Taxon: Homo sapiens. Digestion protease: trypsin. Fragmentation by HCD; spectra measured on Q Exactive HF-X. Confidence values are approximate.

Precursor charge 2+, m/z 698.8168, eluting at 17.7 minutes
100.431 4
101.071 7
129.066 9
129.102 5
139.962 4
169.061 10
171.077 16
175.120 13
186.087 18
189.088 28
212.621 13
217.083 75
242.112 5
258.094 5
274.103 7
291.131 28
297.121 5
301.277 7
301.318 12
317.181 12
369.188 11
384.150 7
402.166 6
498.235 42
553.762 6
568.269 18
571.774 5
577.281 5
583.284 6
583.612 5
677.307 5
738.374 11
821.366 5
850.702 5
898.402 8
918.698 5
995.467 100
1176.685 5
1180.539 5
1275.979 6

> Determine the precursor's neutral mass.
Evaluating 2 × (m/z − 1.00728) gives 1395.619 Da.

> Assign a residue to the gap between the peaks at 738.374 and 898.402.
Observed 160.028, residue mass 160.031, matched to cysteine (C) with carbamidomethylation.

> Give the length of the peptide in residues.
Its length is 12 residues.

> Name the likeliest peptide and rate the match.
  SEGQPC(cam)GIYTER, 99%

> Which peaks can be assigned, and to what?
* 101.07 = immonium Q
* 175.12 = y1
* 186.09 = int GQ
* 189.09 = a2
* 217.08 = b2
* 274.10 = b3
* 384.15 = b4-H2O
* 402.17 = b4
* 498.24 = y8 2+
* 568.27 = y4
* 738.37 = y6
* 898.40 = y7
* 995.47 = y8
* 1180.54 = y10

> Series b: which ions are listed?
b2, b3 and b4.

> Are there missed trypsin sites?
No site was missed.